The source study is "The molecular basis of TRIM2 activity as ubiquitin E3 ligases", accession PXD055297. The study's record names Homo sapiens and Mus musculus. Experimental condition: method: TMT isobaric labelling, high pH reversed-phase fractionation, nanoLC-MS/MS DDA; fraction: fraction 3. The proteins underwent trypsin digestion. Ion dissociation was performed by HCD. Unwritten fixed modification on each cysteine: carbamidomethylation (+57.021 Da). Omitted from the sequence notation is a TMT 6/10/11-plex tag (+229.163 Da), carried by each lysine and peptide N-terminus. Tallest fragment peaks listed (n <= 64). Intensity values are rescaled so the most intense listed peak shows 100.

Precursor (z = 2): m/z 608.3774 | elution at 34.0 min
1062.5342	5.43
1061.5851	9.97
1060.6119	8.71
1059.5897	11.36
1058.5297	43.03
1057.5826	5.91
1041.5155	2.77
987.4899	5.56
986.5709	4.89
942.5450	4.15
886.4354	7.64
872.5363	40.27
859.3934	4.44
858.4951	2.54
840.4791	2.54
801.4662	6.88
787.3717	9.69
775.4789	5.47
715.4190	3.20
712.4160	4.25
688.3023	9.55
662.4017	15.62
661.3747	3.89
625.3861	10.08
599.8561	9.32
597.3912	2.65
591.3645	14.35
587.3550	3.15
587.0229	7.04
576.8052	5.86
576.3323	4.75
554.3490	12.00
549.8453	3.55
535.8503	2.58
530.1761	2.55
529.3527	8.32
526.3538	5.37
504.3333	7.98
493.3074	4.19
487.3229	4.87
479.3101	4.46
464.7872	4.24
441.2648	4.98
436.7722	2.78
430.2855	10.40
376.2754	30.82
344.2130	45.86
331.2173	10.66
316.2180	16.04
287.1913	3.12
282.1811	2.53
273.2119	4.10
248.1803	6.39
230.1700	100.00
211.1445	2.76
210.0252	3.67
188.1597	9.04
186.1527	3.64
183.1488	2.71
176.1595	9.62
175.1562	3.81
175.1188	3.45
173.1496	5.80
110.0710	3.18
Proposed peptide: NPLASQK, 0.99
Modifications: only the fixed ones | Elemental formula: C48[13C]8H96N12[15N]2O15 | Precursor mass error: +1.1 ppm | Bond coverage: 6 of 6 | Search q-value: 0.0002
Peak annotations: 230.17: whole tag | 344.21: b1 | 872.54: y6 | 376.28: y1 | 316.22: a1 | 662.40: y4 | 591.36: y3 | 554.35: b3 | 625.39: b4 | 599.86: prec-NH3(2+) | 504.33: y2 | 775.48: y5 | 526.35: a3 | 441.26: b2 | 712.42: b5 | 436.77: y6(2+) | 597.39: a4 | 840.48: b6 | 282.18: internal PLA